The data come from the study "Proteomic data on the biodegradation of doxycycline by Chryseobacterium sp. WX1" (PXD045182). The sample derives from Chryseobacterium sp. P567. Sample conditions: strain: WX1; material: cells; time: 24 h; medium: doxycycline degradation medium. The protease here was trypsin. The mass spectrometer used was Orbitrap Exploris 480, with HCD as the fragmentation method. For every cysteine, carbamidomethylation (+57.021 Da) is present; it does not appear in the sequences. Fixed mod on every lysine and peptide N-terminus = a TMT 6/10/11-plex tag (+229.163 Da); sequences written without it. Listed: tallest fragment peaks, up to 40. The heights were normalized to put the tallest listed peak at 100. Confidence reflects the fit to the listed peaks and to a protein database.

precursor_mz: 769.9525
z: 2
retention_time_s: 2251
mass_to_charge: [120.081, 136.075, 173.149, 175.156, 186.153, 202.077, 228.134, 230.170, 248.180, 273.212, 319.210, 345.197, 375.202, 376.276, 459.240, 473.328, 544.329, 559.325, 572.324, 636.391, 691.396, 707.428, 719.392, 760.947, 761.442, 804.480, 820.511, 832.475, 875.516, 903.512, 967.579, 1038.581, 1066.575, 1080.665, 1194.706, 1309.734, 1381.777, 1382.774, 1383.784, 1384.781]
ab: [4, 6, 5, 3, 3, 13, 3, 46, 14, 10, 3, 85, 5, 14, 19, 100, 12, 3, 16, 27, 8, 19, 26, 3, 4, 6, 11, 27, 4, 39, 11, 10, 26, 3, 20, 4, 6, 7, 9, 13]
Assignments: imm(F) = 120.081 | imm(Y) = 136.075 | int NI = 228.134 | whole tag = 230.170 | b1 = 345.197 | int NIF = 375.202 | y1 = 376.276 | b2 = 459.240 | y2 = 473.328 | a3 = 544.329 | b3 = 572.324 | y3 = 636.391 | a4 = 691.396 | y4 = 707.428 | b4 = 719.392 | p-H2O++ = 760.947 | p-NH3++ = 761.442 | a5 = 804.480 | y5 = 820.511 | b5 = 832.475 | a6 = 875.516 | b6 = 903.512 | y6 = 967.579 | a7 = 1038.581 | b7 = 1066.575 | y7 = 1080.665 | y8 = 1194.706
Plausible peptides: {"N[Deamidated]NIFLAYPK": "firm"}
Molecular formula: C68[13C]8H117N13[15N]2O18; Theoretical neutral mass: 1537.8910 Da; Precursor mass error: -0.4 ppm; Matched intensity: 86%; Backbone bonds with an ion: 8 of 8; Observed mass: 1537.890 Da; Order not fixed by the main ion series: none